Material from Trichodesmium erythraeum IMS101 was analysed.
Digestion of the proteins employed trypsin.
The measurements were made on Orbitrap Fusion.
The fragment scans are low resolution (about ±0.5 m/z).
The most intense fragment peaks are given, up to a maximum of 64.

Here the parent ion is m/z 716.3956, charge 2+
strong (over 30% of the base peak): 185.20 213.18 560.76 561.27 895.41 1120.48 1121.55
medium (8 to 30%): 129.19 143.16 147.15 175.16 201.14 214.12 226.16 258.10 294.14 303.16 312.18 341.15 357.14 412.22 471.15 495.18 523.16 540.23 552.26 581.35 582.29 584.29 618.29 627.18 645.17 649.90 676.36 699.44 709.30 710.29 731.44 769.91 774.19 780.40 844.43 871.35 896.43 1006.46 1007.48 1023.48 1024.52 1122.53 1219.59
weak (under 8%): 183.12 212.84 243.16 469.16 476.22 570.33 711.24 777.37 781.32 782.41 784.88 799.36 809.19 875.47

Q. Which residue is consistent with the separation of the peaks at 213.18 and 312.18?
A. The gap equals 99.00 and corresponds to valine (V), which has a residue mass of 99.07.

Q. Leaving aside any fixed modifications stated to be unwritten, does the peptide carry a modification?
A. No reportable modification.

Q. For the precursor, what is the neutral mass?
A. M = (m/z − 1.00728) × 2 = 1430.777 Da.

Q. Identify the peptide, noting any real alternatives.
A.
- LVVPQDAQSSLFK	confident

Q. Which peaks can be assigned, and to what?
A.
* 1120.48 = y10
* 213.18 = b2
* 560.76 = y10^2
* 895.41 = y8
* 1121.55 = y10 13C
* 185.20 = a2
* 780.40 = y7
* 1023.48 = y9
* 896.43 = y8 13C
* 581.35 = y5
* 1219.59 = y11
* 294.14 = y2 or b3-H2O
* 1024.52 = y9 13C
* 1006.46 = y9-NH3
* 312.18 = b3
* 709.30 = y6
* 147.15 = y1
* 781.32 = y7 13C
* 476.22 = y4-H2O

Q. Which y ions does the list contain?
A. y1, y5, y6, y7, y8, y9, y10 and y11.

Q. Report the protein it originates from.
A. Major facilitator superfamily MFS_1 (Tery_3273, Q10ZD9), residues 132 to 144.